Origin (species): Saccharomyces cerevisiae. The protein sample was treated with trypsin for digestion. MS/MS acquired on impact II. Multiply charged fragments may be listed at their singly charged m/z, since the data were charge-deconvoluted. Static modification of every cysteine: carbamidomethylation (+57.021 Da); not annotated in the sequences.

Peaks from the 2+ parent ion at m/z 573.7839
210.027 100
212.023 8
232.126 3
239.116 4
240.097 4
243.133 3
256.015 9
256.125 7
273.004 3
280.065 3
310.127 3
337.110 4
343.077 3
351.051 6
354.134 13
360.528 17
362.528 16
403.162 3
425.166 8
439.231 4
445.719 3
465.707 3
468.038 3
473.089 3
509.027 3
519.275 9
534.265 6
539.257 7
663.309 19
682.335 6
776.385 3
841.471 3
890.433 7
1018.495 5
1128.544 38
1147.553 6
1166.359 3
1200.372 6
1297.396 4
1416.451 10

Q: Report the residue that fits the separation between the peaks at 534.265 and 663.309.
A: The step is 129.044; glutamate (E) has residue mass 129.043 and matches it.

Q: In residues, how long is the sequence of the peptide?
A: Residues: 9.

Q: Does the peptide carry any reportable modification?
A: None to report.

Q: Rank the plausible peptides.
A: QQNIEDMLR - 99%

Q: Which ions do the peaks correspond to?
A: 239.116 = b2-18 | 240.097 = b2-17 | 354.134 = b3-17 | 445.719 = y7(2+) | 534.265 = y4 | 663.309 = y5 | 776.385 = y6 | 890.433 = y7 | 1018.495 = y8

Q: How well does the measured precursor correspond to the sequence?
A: +2.9 ppm, based on a calculated m/z of 573.7822.

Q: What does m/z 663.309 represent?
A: The peak at m/z 663.309 is y5: the last 5 residues (EDMLR), charge 1+.

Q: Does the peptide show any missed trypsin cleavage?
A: Count: 0.